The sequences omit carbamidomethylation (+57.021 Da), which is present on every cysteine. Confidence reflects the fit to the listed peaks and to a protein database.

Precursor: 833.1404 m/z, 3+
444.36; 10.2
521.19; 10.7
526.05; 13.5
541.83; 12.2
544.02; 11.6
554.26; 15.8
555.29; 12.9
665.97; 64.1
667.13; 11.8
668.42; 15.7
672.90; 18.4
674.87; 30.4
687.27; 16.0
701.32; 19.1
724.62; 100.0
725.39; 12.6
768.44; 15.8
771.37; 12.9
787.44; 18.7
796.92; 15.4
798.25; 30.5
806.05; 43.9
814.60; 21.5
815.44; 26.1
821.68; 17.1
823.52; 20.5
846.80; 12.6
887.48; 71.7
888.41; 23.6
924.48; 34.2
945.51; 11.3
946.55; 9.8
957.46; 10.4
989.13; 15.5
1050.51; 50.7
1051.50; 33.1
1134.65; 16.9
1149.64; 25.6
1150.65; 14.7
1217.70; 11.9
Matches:
1) IALQAAAEGVPITIVYPGVIYGPGK: 90%
Mods: none
Chemical formula: C118H189N27O32
Monoisotopic mass: 2496.3992 Da
Intensity explained: 66%
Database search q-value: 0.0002
Neutral mass: 2496.399 Da
Stretches of unproven order: I1-E8, G9-V10, P11-I12, T13-I14, P17-I20, Y21-K25
Fragment assignments: y9^2+ = 444.36, y5 = 521.19, y10^2+ = 526.05, b14-18^2+ = 665.97, b14^2+ = 674.87, b15^2+ = 724.62, b8 = 768.44, y15^2+ = 787.44, b16-18^2+ = 796.92, b16^2+ = 806.05, y9 = 887.48, y9 isotope = 888.41, b10 = 924.48, b20^2+ = 989.13, y10 = 1050.51, y10 isotope = 1051.50, b12 = 1134.65, y11 = 1149.64, y11 isotope = 1150.65, b13-18 = 1217.70

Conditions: enzyme=trypsin. Fragmentation: CID. Fragments were measured at unit resolution, so match them within 0.5 m/z.